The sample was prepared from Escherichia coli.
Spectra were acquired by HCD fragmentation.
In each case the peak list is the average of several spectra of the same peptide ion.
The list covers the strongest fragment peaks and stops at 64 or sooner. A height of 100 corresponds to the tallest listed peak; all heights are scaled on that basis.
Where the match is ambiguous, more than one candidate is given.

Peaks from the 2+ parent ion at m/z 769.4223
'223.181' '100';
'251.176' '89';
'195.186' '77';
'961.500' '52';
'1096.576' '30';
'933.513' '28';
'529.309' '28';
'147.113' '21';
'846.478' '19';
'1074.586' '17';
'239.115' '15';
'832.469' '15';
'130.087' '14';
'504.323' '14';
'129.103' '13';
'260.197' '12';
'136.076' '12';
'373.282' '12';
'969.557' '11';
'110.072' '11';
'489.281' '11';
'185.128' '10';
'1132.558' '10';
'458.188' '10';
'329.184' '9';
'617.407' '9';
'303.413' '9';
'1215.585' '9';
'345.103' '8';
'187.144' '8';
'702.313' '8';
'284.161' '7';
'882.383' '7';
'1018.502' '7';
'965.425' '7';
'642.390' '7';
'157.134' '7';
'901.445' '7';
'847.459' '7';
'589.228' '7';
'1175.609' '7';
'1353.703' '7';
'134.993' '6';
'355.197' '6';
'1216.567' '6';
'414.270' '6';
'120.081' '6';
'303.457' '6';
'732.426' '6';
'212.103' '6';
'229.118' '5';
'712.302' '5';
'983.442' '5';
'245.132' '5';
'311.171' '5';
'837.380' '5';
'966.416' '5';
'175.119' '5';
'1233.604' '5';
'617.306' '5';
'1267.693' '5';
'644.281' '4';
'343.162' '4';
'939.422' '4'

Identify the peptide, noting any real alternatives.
{"LASGLYTW(+3.99)LPTGVR": 0.99}

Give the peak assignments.
175.12 y1, 529.31 y5, 642.39 y6, 832.47 y7, 933.51 y8, 1096.58 y9, 1353.70 y12, 185.13 b2, 329.18 b4, 311.17 b4-H2O, 157.13 a2, 136.08 imm. Y